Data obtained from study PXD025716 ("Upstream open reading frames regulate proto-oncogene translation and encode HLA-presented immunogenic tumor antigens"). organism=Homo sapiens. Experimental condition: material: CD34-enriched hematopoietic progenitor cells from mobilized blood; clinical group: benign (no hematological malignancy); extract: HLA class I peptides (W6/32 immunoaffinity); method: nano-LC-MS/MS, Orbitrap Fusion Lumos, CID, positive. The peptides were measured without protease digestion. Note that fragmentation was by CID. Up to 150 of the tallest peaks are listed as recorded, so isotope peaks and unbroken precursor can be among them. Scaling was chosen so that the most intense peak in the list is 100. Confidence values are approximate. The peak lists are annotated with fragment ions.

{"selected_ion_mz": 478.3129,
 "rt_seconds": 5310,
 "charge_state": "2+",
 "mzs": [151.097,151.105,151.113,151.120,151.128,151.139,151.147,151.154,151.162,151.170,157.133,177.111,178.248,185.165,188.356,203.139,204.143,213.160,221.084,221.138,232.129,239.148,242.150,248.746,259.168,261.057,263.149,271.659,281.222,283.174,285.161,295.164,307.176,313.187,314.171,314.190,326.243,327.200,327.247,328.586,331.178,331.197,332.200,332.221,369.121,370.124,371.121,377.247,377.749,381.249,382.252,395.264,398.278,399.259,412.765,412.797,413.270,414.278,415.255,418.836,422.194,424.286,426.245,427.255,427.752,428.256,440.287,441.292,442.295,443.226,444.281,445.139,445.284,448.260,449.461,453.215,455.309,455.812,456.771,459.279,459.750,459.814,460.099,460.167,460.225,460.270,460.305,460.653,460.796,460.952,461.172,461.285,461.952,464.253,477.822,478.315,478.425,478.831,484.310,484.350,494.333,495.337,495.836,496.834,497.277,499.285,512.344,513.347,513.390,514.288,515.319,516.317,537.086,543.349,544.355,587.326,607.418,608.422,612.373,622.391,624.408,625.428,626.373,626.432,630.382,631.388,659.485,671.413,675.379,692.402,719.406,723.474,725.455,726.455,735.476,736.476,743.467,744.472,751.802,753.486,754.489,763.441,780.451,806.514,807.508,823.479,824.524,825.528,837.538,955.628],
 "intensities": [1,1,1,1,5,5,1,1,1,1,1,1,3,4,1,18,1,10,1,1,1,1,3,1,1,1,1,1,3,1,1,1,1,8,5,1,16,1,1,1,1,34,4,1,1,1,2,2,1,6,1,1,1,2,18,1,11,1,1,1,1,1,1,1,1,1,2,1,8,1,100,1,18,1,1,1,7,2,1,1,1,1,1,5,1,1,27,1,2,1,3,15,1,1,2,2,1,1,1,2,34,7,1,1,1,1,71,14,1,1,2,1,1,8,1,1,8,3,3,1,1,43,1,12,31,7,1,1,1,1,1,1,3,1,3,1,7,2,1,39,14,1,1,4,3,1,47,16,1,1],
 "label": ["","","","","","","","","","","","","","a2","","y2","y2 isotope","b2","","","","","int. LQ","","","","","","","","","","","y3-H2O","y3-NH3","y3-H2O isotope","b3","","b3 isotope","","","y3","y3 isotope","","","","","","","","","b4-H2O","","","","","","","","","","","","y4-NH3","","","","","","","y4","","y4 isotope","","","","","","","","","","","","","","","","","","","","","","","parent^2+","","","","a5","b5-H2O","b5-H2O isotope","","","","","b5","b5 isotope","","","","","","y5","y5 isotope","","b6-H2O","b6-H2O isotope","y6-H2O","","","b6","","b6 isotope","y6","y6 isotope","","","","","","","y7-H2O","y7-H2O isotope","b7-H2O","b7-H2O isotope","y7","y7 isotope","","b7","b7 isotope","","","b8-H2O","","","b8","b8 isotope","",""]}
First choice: VLISVLQAI
Estimated confidence: near certain
Mods: none
Mass error: -0.1 ppm
Intensity explained: 75%
Bonds covered: 7 of 8
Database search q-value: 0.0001
Protein match: Cytoplasmic FMR1-interacting protein 2 (CYFIP2, Q96F07)
Position in protein: 505-513
Protein's organism: Homo sapiens
Order not fixed by the main ion series: V1-L2